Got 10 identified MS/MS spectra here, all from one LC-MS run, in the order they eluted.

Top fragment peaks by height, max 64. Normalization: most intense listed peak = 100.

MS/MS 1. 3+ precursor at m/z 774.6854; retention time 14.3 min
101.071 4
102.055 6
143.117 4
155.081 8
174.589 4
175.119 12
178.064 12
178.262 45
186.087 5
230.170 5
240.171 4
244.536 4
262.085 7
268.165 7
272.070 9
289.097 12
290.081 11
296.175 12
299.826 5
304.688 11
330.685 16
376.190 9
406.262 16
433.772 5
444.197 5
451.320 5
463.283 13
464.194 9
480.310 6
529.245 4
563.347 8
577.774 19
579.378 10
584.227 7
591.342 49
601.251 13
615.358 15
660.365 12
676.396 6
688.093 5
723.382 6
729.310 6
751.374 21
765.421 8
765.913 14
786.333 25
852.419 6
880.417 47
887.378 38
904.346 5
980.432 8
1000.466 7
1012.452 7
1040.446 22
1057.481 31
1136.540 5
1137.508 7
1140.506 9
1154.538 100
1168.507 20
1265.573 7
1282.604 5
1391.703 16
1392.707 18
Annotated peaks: 175.119 y1 | 464.194 y3 | 601.251 y4 | 729.310 y5 | 786.333 y6 | 887.378 y7 | 444.197 y7++ | 1000.466 y8 | 1057.481 y9 | 529.245 y9++ | 1154.538 y10 | 577.774 y10++ | 1282.604 y11 | 406.262 b1 | 463.283 b2 | 591.342 b3 | 751.374 b4 | 880.417 b5 | 1040.446 b6 | 1168.507 b7 | 584.227 y4-NH3 | 1137.508 y10-NH3 | 563.347 a3 | 723.382 a4 | 852.419 a5 | 1012.452 a6 | 1140.506 a7 | 155.081 PG internal | 186.087 GQ internal | 262.085 C(+57.02)E-CO internal | 268.165 PGI internal | 272.070 C(+57.02)E-H2O internal | 289.097 QC(+57.02) internal | 290.081 C(+57.02)E internal | 101.071 immonium Q | 102.055 immonium E
Proposed peptide: (+304.21)-TGQC(+57.02)EC(+57.02)QPGITGQHC(+57.02)ER
Match confidence: 99%

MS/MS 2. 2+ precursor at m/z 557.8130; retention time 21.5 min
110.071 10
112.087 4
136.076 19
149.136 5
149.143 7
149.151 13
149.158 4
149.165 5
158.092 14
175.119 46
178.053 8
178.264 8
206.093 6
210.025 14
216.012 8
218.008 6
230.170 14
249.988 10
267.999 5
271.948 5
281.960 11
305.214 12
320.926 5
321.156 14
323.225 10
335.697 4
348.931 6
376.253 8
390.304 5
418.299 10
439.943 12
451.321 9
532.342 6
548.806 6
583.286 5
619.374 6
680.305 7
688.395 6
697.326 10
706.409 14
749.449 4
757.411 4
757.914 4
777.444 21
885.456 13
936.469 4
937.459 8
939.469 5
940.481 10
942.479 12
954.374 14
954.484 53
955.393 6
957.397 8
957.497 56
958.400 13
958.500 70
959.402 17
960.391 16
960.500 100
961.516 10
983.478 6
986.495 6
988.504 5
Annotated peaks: 175.119 y1 | 583.286 y5 | 697.326 y6 | 418.299 b1 | 532.342 b2 | 619.374 b3 | 706.409 b4 | 777.444 b5 | 158.092 y1-NH3 | 321.156 y2-NH3 | 680.305 y6-NH3 | 688.395 b4-H2O | 390.304 a1 | 749.449 a5 | 548.806 precursor-H2O++ | 112.087 immonium R-NH3 | 136.076 immonium Y | 305.214 cleaved tag
Proposed peptide: (+304.21)-INSSAYR
Match confidence: 99%

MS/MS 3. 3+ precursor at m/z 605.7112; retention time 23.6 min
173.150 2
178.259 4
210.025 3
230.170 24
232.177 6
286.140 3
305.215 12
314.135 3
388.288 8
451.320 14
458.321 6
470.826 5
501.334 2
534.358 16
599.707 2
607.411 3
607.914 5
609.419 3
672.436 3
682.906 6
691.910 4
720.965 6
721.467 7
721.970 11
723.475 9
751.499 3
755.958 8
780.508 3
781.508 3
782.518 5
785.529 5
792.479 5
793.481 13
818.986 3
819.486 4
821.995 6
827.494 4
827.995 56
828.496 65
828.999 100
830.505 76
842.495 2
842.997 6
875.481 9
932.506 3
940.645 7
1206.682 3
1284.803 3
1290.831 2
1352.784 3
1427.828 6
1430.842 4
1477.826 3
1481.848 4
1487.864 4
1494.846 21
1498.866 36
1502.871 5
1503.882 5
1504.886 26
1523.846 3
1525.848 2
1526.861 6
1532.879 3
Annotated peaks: 451.320 y1 | 940.645 y3 | 470.826 y3++ | 751.499 y5++ | 501.334 y5+++ | 534.358 y6+++ | 314.135 b3 | 875.481 b5 | 932.506 b6 | 682.906 b7++ | 286.140 a3 | 599.707 precursor-H2O+++ | 305.215 cleaved tag
Proposed peptide: (+42.01)-GDVEK(+304.21)GK(+304.21)K(+304.21)
Match confidence: 90%

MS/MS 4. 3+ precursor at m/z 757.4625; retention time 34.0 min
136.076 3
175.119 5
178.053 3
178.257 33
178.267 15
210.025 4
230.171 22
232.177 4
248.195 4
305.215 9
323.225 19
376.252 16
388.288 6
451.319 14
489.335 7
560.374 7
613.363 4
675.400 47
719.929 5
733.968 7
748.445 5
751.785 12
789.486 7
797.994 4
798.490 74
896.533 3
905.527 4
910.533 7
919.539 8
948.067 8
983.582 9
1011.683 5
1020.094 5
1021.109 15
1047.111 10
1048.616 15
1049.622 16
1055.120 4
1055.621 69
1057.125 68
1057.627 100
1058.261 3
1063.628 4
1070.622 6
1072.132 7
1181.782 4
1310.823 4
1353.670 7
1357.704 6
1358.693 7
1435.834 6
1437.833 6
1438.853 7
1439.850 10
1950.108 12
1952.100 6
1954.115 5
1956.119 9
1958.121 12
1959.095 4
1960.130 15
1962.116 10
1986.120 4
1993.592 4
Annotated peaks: 451.319 y1 | 1011.683 y3 | 1181.782 y5 | 1310.823 y6 | 733.968 y7++ | 798.490 y8++ | 948.067 y11++ | 376.252 b1 | 489.335 b2 | 560.374 b3 | 675.400 b4 | 910.533 b11++ | 789.486 y8-H2O++ | 751.785 precursor-NH3+++ | 305.215 cleaved tag
Proposed peptide: (+304.21)-ALADEREAVQK(+304.21)K(+304.21)
Match confidence: 99%

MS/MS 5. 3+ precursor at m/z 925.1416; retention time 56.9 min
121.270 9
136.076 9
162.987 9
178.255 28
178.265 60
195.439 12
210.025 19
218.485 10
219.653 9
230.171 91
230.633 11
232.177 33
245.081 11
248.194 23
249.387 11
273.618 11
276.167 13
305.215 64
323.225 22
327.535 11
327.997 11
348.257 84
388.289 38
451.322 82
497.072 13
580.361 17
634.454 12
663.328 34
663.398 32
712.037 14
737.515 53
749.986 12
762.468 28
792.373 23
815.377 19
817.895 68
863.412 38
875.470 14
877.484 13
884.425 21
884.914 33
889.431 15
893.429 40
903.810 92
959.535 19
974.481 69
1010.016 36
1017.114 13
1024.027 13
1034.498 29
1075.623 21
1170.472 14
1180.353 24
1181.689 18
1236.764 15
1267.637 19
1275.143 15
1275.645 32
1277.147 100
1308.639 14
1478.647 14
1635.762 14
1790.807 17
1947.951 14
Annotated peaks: 451.322 y1 | 580.361 y2 | 663.328 b3 | 792.373 b4 | 1034.498 b6 | 817.895 b11++ | 1947.951 b14 | 974.481 b14++ | 1024.027 b15++ | 663.398 y3-CH4SO | 762.468 y4-CH4SO | 903.810 precursor-CH4SO+++ | 305.215 cleaved tag
Proposed peptide: (+304.21)-NEDELELRESDVVDVM(+15.99)EK(+304.21)
Match confidence: 90%

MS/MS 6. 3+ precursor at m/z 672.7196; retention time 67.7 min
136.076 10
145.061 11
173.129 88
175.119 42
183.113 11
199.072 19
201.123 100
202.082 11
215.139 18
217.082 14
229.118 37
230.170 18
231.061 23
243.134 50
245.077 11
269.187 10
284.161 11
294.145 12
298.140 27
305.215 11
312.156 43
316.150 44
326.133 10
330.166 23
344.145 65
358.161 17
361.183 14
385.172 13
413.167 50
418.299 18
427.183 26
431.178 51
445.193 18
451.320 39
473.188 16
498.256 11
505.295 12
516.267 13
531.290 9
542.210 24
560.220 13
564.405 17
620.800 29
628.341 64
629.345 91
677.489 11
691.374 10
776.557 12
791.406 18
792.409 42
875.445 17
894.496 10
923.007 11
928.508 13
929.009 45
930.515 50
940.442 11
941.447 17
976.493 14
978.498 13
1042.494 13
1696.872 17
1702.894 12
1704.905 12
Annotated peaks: 451.320 y1 | 564.405 y2 | 677.489 y3 | 776.557 y4 | 505.295 b2 | 691.374 b3 | 620.800 b7++ | 136.076 immonium Y | 305.215 cleaved tag
Proposed peptide: (+304.21)-AEWYRDDVLLK(+304.21)
Match confidence: 90%

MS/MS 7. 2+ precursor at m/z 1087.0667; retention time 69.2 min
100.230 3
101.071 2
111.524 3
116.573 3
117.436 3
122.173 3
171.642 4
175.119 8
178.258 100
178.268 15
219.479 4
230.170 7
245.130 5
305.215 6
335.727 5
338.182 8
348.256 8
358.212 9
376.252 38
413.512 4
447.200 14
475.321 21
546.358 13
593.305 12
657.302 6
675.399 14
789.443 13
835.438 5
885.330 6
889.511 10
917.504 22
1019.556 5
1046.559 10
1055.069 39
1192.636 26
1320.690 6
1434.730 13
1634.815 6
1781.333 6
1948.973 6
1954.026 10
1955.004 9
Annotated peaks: 175.119 y1 | 338.182 y2 | 657.302 y5 | 376.252 b1 | 475.321 b2 | 546.358 b3 | 675.399 b4 | 789.443 b5 | 917.504 b6 | 593.305 y5-CH4SO | 1192.636 y10-CH4SO | 1320.690 y11-CH4SO | 1434.730 y12-CH4SO | 1634.815 y14-CH4SO | 348.256 a1 | 889.511 a6 | 1055.069 precursor-CH4SO++ | 358.212 PFL internal | 101.071 immonium Q | 305.215 cleaved tag
Proposed peptide: (+304.21)-AVAENQPFLIEAM(+15.99)TYR
Match confidence: 99%

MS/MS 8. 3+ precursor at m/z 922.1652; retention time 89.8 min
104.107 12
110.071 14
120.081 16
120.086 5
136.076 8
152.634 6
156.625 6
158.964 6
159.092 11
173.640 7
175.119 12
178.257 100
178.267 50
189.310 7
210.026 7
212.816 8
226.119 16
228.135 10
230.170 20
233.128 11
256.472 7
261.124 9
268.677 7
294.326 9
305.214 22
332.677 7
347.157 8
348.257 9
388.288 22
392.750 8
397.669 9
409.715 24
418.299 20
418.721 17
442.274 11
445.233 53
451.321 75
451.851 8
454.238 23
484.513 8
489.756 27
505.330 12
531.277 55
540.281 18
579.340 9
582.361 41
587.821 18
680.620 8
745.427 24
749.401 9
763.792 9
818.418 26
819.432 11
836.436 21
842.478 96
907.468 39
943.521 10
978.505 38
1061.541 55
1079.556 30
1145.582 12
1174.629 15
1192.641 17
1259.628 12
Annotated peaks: 451.321 y1 | 582.361 y2 | 745.427 y3 | 842.478 y4 | 943.521 y5 | 1145.582 y7 | 1259.628 y8 | 418.299 b1 | 505.330 b2 | 749.401 b4 | 836.436 b5 | 907.468 b6 | 978.505 b7 | 1079.556 b8 | 1192.641 b9 | 818.418 b5-H2O | 1061.541 b8-H2O | 1174.629 b9-H2O | 228.135 IN internal | 233.128 PY-CO internal | 261.124 PY internal | 136.076 immonium Y | 305.214 cleaved tag
Proposed peptide: (+304.21)-LSEDSAATLLSINSDTPYMK(+304.21)
Match confidence: 90%

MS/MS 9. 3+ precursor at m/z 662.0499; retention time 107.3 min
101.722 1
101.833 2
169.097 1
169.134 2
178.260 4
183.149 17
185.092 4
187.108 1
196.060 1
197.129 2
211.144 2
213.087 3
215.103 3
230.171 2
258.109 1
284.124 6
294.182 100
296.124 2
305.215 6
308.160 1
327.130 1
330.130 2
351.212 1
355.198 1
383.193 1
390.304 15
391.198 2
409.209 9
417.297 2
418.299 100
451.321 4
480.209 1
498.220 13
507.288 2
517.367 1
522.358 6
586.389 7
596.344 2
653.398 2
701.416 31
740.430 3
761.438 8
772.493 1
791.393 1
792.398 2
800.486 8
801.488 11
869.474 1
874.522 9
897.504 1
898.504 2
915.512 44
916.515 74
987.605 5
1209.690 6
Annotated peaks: 451.321 y1 | 522.358 y2 | 653.398 y3 | 740.430 y4 | 869.474 y5 | 418.299 b1 | 517.367 b2 | 761.438 b4 | 874.522 b5 | 987.605 b6 | 390.304 a1 | 305.215 cleaved tag
Proposed peptide: (+304.21)-LVEDLIQESMAK(+304.21)
Match confidence: 99%

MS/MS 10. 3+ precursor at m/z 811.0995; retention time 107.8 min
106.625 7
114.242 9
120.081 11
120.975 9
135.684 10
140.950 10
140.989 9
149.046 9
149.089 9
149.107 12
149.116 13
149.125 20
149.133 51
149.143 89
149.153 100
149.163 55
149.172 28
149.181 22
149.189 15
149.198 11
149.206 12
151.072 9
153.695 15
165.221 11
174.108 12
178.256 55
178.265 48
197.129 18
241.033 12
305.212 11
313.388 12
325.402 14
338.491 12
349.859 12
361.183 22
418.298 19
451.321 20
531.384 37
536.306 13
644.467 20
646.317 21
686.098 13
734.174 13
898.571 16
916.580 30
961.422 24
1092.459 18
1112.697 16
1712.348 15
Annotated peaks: 361.183 y3 | 646.317 y6 | 961.422 y9 | 1092.459 y10 | 418.298 b1 | 531.384 b2 | 644.467 b3 | 916.580 b6 | 1112.697 b8 | 898.571 b6-H2O | 305.212 cleaved tag
Proposed peptide: (+304.21)-IILQGSPVVQMAEDAVDGER
Match confidence: 90%

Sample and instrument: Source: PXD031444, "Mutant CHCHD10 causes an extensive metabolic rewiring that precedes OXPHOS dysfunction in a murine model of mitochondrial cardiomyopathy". Sampled organism(s): Mus musculus. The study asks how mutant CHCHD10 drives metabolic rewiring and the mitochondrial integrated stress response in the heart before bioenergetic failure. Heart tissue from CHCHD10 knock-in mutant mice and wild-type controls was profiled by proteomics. Sample details: material: heart. Cleaved with trypsin. Measured on Orbitrap Fusion Lumos (HCD).